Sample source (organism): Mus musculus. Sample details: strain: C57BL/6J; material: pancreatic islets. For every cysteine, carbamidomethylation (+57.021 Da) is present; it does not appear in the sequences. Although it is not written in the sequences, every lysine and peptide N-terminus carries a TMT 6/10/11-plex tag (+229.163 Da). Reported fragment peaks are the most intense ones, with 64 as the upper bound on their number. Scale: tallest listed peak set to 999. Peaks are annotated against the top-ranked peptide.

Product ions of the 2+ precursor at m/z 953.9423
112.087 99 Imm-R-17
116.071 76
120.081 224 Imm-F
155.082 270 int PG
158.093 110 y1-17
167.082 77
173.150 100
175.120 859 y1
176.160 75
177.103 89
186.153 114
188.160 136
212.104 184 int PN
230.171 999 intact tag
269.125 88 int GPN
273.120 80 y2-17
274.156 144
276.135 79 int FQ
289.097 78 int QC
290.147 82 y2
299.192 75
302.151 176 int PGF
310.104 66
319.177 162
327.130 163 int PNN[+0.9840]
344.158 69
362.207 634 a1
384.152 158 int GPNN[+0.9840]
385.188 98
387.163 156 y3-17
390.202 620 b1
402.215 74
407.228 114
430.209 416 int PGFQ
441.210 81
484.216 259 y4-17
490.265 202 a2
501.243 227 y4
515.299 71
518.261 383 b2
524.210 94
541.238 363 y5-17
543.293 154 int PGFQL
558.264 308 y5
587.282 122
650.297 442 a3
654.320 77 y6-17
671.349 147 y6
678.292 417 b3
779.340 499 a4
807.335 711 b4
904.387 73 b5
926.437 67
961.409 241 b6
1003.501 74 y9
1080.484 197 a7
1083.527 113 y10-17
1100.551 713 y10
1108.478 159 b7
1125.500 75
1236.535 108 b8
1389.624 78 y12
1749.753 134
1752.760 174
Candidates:
- CQCEPGFQLGPNN[+0.9840]R: near certain, 99%
Modifications: deamidation on N13 | Elemental formula: C76[13C]4H124N23[15N]O26S2 | Calculated mass: 1905.8665 Da | Cleavages seen: 12 of 13 | Protein match: EGF-containing fibulin-like extracellular matrix protein 2 (Efemp2, Q9WVJ9) | Species: Mus musculus